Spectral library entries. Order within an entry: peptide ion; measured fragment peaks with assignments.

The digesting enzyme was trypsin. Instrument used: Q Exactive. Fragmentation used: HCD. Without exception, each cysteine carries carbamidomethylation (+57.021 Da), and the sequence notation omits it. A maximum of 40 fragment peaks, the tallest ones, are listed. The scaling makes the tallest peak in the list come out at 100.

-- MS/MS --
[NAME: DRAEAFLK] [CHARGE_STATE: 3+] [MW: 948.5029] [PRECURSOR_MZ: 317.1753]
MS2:
70.066:11%
72.082:8%
84.045:21% E-H2O immonium
84.082:26% K-NH3 immonium
86.097:80% L/I immonium
88.040:18% a1+
102.056:34% E immonium
110.072:9%
120.081:100% F immonium
129.102:41% y1-H2O+
130.050:12%
130.087:30% y1-NH3+
136.076:17%
143.118:12%
147.113:67% y1+
175.119:28%
183.113:8%
201.124:77%
204.136:10% y3++
229.118:7%
233.165:12%
249.128:11%
251.150:17%
255.109:26% b2-NH3+
258.135:9%
260.197:38% y2+
262.140:13%
272.135:28% b2+
290.147:14%
315.178:11% a3+
343.173:24% b3+
403.230:46%
407.265:25% y3+
414.214:10%
419.689:8%
444.221:10% a4+
472.216:36% b4+
478.303:16% y4+
525.243:8% b5-H2O+
543.253:17% b5+
Probability: 99%

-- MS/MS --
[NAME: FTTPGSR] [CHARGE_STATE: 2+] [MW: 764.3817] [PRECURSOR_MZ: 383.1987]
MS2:
63.213:11%
70.066:16% P immonium
72.082:26%
74.061:11% T immonium
84.045:10%
84.082:24%
86.097:100%
96.874:5%
101.072:5%
102.056:6%
110.072:7%
120.081:32% F immonium
129.103:22%
136.076:9%
143.082:8%
143.118:9%
147.113:8%
159.092:6%
175.119:22% y1+
176.107:7%
186.124:5%
187.144:17%
208.617:10% y4++
215.139:10%
221.129:8% a2+
231.113:9% b2-H2O+
243.134:6%
250.135:10% y5-H2O++
258.146:6%
291.654:7%
338.182:6%
374.192:6% prec-H2O++
374.736:5%
377.167:8%
416.225:19% y4+
517.273:12% y5+
524.332:10%
547.320:5%
553.273:12%
618.319:5% y6+
Probability: 95%

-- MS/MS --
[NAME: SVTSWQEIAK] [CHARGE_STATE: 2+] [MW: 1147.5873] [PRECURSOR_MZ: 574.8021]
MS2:
84.045:3% E-H2O immonium
84.081:3% K-NH3 immonium
86.097:23% L/I immonium
87.056:3%
96.876:4%
101.072:5% Q immonium
120.081:17%
129.102:8% y1-H2O+
136.076:6%
143.118:3%
147.113:8% y1+
159.092:6% W immonium
159.113:100% a2+
161.093:7% int TS-CO
175.119:5%
185.165:6%
187.108:40% b2+
189.087:9% int TS
201.123:4% y2-NH3+
213.160:5%
218.150:7% y2+
233.165:14%
261.158:4%
288.157:6% b3+
331.234:5% y3+
387.713:5% y6++
450.734:4%
460.280:6% y4+
463.740:3%
472.745:3% y8-H2O++
481.750:3% y8++
565.799:7% prec-H2O++
571.307:3% y5-NH3+
588.335:9% y5+
631.305:13%
774.415:20% y6+
861.447:17% y7+
888.442:20%
938.495:5%
962.495:47% y8+
Probability: 99%

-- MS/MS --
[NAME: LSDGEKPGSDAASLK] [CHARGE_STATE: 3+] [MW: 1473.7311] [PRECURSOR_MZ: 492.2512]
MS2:
102.056:10% E immonium
120.081:7%
125.108:6%
129.103:100% y1-H2O+
130.087:12% y1-NH3+
136.076:11%
147.113:23% y1+
155.118:8%
157.133:9%
173.129:38% a2+
175.119:24%
185.129:10%
187.072:10% int GE
193.098:7%
201.124:29% b2+
210.025:11%
240.134:9%
260.197:7% y2+
274.188:6%
347.146:6%
389.130:8% int SDGE
396.206:26%
469.742:13%
483.718:7%
487.270:20% y10++
488.259:7%
489.305:8% y5+
557.295:15%
580.302:29% y12++
628.809:6% y13-H2O++
637.815:55% y13++
672.316:13%
672.828:7%
681.331:96% y14++
686.323:7%
702.316:15%
718.352:10%
801.422:12%
845.436:84% y9+
872.438:16%
Probability: 99%